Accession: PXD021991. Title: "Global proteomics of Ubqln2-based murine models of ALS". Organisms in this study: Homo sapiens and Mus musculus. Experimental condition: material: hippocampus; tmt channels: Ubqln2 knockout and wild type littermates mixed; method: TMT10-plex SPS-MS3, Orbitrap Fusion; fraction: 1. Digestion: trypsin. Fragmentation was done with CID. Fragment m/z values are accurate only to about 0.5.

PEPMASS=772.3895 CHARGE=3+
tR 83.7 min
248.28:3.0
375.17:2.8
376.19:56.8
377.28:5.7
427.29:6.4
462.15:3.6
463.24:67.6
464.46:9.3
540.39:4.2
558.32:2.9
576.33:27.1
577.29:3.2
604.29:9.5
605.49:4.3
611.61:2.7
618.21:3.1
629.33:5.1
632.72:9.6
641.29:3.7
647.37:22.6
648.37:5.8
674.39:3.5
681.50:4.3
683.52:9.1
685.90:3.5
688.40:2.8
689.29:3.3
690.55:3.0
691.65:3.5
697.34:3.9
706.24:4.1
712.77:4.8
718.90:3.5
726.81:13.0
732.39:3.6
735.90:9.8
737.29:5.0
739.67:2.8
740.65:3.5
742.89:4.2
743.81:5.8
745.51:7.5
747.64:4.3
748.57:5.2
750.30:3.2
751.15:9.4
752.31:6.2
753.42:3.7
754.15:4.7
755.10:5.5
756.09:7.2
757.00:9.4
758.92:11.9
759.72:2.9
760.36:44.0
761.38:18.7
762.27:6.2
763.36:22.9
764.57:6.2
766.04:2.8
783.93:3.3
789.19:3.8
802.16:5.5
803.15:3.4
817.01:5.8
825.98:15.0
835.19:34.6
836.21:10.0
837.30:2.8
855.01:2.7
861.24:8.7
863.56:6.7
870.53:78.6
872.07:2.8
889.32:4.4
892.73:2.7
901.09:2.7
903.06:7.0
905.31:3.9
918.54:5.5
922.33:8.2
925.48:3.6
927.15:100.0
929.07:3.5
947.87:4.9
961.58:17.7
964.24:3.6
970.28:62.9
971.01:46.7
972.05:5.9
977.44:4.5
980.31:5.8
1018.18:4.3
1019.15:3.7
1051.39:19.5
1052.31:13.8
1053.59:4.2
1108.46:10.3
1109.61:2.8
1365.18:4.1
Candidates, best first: {"[TMT6plex]-LDFTESEGPC[Carbamidomethyl]SSEALSK[TMT6plex]": "99%"}
Modifications: a TMT 6/10/11-plex tag on the N-terminus, carbamidomethylation on C10 and a TMT 6/10/11-plex tag on K17
Error: +2.7 ppm
Bonds covered: 10 of 16
Source protein: Eukaryotic translation initiation factor 4 gamma 3 (Eif4g3, Q80XI3)
Precursor neutral mass: 2314.147 Da
Order taken from the database: L1-T4, E5-S6, P9-C10, S12-E13
Fragment ions:
b15++ 927.15
b14++ 870.53
y2 463.24
b16++ 970.28
y1 376.19
b13++ 835.19
y3 576.33
y4 647.37
b7 1051.39
b16-H2O++ 961.58
b13-H2O++ 825.98
b7 isotope 1052.31
b11++ 726.81
b8 1108.46
y10++ 632.72
y9++ 604.29
b10++ 683.52
b14-H2O++ 861.24
b6 922.33
y6 863.56
y4 isotope 648.37
y1 isotope 377.28
y4-H2O 629.33
b4 706.24
y11++ 697.34
y3-H2O 558.32
b8 isotope 1109.61